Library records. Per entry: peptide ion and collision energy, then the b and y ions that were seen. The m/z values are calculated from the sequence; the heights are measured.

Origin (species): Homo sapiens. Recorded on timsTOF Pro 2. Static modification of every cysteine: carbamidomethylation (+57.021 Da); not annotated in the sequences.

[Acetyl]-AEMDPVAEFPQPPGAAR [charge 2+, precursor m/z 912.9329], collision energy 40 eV
243.0975 625 b2
471.2674 345 y5
489.1650 402 b4
568.3202 999 y6
586.2177 302 b5
685.2861 446 b6
696.3787 518 y7
756.3232 604 b7
793.4315 554 y8
885.3658 216 b8
940.4999 546 y9
1032.4343 338 b9
1069.5425 388 y10
1129.4871 223 b10
1140.5796 65 y11
1336.7008 439 y13

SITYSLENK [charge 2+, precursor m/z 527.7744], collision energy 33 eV
302.1711 428 b3
390.1983 666 y3
465.2344 654 b4
590.3144 999 y5
753.3777 262 y6
854.4254 595 y7

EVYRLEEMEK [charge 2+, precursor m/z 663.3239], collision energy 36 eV
407.1959 379 y3
536.2385 619 y4
548.2827 297 b4
661.3668 158 b5
790.4094 341 b6
919.4520 759 b7
1050.4924 999 b8
1097.5295 57 y8
1179.5350 209 b9

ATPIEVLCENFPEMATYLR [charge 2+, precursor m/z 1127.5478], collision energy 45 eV
883.4342 131 y7
884.4546 277 b8
1127.5402 853 b10
1127.5554 999 y9
1371.6613 182 b12

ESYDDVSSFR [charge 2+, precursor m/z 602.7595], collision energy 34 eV
409.2194 999 y3
496.2514 921 y4
595.3198 791 y5
710.3468 739 y6
825.3737 610 y7
988.4371 285 y8
1075.4691 195 y9

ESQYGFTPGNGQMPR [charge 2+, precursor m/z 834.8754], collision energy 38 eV
403.2122 903 y3
508.2038 500 b4
565.2253 595 b5
712.2937 648 b6
759.3566 648 y7
813.3414 425 b7
856.4094 999 y8
957.4571 531 y9
1104.5255 574 y10
1161.5470 670 y11
1324.6102 191 y12

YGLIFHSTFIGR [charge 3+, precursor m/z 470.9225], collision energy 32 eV
232.1404 405 y2
334.1761 307 b3
409.2194 302 y7^2+
492.2929 461 y4
539.2957 353 y9^2+
593.3406 748 y5
594.3286 661 b5
624.3484 379 y11^2+
680.3726 999 y6
817.4315 277 y7
818.4196 261 b7
964.4999 389 y8
1077.5840 261 y9

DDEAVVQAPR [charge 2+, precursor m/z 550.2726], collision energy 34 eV
272.1717 933 y2
343.2088 618 y3
360.1038 868 b3
431.1409 644 b4
471.2674 565 y4
570.3358 986 y5
669.4042 868 y6
740.4413 131 y7
757.3363 999 b7
869.4839 539 y8

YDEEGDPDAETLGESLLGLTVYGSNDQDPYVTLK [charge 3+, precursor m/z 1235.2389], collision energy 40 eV
260.1969 662 y2
361.2445 999 y3
460.3130 920 y4
537.1827 376 b4
594.2042 841 b5
709.2311 484 b6
720.4291 583 y6
750.3542 762 y13^2+
799.8885 514 y14^2+
835.4560 564 y7
850.4123 564 y15^2+
935.4651 425 y17^2+
963.5146 227 y8
992.0071 366 y18^2+
1078.5415 99 y9
1092.0652 583 y20^2+
1121.3905 188 b10
1192.5845 188 y10
1222.4382 475 b11
1241.6392 801 y23^2+
1335.5223 623 b12
1336.6379 227 y12
1499.7013 386 y13
1521.5863 762 b14
1598.7697 484 y14

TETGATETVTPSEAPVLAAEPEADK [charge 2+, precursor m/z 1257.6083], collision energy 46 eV
462.2195 511 y4
559.2722 579 y5
561.2515 227 b6
759.3519 738 y7
791.3417 999 b8
830.3890 477 y8
890.4102 534 b9
943.4731 636 y9
991.4578 216 b10
1139.5942 102 y11
1304.5852 216 b13
1523.7588 102 y15
1624.8065 261 y16